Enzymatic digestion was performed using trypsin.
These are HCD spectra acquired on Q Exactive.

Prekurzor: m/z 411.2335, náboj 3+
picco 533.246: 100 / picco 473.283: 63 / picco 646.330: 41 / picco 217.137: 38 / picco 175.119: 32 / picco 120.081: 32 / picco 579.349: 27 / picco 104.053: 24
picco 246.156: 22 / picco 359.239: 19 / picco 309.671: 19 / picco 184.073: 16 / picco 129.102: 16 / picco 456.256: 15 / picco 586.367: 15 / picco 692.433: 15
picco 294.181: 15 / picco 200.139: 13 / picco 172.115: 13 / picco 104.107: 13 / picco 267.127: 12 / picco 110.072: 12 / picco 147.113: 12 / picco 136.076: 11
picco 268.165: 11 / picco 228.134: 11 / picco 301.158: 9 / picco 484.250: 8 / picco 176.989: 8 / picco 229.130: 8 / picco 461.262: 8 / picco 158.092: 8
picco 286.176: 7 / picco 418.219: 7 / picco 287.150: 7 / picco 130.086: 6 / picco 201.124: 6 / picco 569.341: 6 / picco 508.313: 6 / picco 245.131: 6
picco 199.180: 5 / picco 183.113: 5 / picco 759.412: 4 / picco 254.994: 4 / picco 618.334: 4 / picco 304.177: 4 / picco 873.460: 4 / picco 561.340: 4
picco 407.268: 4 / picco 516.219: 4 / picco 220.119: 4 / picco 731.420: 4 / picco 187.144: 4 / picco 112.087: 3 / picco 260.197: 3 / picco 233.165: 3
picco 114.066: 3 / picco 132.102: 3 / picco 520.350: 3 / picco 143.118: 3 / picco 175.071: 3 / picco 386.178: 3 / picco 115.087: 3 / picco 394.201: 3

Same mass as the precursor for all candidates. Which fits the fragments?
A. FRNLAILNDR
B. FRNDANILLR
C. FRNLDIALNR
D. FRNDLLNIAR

D
b and y ions matched in the spectrum: 3 for A, 5 for B, 7 for C and 12 for D.

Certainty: secure, 99%
Explained peaks: 112.087 immonium R-NH3, 120.081 immonium F, 158.092 y1-NH3, 175.119 y1, 200.139 LN-CO internal, 228.134 LN internal, 229.130 y2-NH3, 246.156 y2, 267.127 b4++, 287.150 b2-NH3, 304.177 b2, 359.239 y3, 386.178 RND internal, 418.219 b3, 456.256 y4-NH3, 473.283 y4, 516.219 b4-NH3, 533.246 b4, 569.341 y5-NH3, 586.367 y5, 618.334 a5, 646.330 b5, 731.420 a6, 759.412 b6, 873.460 b7